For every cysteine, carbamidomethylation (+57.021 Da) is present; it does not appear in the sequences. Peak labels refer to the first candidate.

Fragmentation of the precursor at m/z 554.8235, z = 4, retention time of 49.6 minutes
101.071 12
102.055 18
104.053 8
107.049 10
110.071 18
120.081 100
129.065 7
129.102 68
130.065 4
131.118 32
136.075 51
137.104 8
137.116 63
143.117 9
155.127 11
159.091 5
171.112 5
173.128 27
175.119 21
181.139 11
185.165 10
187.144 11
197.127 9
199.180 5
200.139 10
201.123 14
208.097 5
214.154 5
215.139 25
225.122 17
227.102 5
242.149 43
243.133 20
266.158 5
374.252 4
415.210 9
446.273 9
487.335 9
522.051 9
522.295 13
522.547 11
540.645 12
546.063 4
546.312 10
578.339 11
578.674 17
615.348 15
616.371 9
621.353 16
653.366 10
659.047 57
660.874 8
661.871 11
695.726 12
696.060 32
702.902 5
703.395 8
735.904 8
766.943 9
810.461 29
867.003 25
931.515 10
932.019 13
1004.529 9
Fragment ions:
| m/z | ion |
|---|---|
| 101.071 | imm Q |
| 102.055 | imm E |
| 120.081 | imm F |
| 175.119 | y1 |
| 214.154 | a2 |
| 225.122 | b2-NH3 |
| 242.149 | b2 |
| 374.252 | y3 |
| 446.273 | y7²⁺ |
| 487.335 | y4 |
| 540.645 | y13³⁺ |
| 578.339 | y14³⁺ |
| 578.674 | y14³⁺ isotope |
| 616.371 | y5 |
| 621.353 | y15³⁺ |
| 653.366 | y10²⁺ |
| 659.047 | y16³⁺ |
| 702.902 | y11²⁺ |
| 766.943 | y12²⁺ |
| 810.461 | y13²⁺ |
| 867.003 | y14²⁺ |
| 931.515 | y15²⁺ |
| 932.019 | y15²⁺ isotope |
Top candidate: LQLELSKVREEFKELKAR [very strong, 99%]
PTMs: none
Chemical formula: C99H170N28O29

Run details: The biological source of the sample is Homo sapiens. The sample: material: cell lysate; method: SILAC, Q Exactive; silac pair: MCF-10A vs MCF-7. The proteins underwent trypsin digestion. The peptide ions were fragmented by HCD.